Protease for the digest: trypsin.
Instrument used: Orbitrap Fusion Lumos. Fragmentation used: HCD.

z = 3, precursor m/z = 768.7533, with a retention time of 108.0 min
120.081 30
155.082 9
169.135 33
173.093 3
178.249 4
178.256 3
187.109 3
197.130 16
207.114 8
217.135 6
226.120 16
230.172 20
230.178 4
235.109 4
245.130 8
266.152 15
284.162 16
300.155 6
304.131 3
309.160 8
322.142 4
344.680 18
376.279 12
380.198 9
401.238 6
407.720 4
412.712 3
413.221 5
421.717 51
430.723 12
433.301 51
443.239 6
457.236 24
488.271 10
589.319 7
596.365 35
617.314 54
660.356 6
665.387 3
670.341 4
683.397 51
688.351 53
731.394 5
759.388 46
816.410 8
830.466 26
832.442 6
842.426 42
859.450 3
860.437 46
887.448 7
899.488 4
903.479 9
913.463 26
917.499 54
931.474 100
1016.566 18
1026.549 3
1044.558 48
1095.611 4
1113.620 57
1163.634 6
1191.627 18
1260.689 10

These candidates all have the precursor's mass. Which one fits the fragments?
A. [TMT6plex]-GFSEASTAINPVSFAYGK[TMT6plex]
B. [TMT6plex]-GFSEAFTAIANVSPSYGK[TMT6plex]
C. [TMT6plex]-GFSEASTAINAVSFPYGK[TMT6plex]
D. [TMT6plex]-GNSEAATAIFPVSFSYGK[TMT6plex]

Choose D, [TMT6plex]-GNSEAATAIFPVSFSYGK[TMT6plex]. b and y ions matched: 3 for A, 4 for B, 3 for C and 18 for D.

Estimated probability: 0.99
Marked peaks: 376.279 y1; 433.301 y2; 596.365 y3; 683.397 y4; 830.466 y5; 917.499 y6; 1016.566 y7; 1113.620 y8; 1260.689 y9; 401.238 b2; 488.271 b3; 617.314 b4; 688.351 b5; 759.388 b6; 860.437 b7; 931.474 b8; 1044.558 b9; 1191.627 b10; 665.387 y4-H2O; 899.488 y6-H2O; 1095.611 y8-H2O; 670.341 b5-H2O; 842.426 b7-H2O; 913.463 b8-H2O; 1026.549 b9-H2O; 589.319 a4; 660.356 a5; 731.394 a6; 832.442 a7; 903.479 a8; 1163.634 a10; 155.082 internal AT-H2O; 169.135 internal PV-CO; 173.093 internal AT; 187.109 internal VS; 197.130 internal PV; 207.114 internal SF-CO; 217.135 internal FP-CO; 235.109 internal SF; 245.130 internal FP; 266.152 internal PVS-H2O; 284.162 internal PVS; 304.131 internal SFS-H2O; 322.142 internal SFS; 120.081 immonium F; 230.172 cleaved tag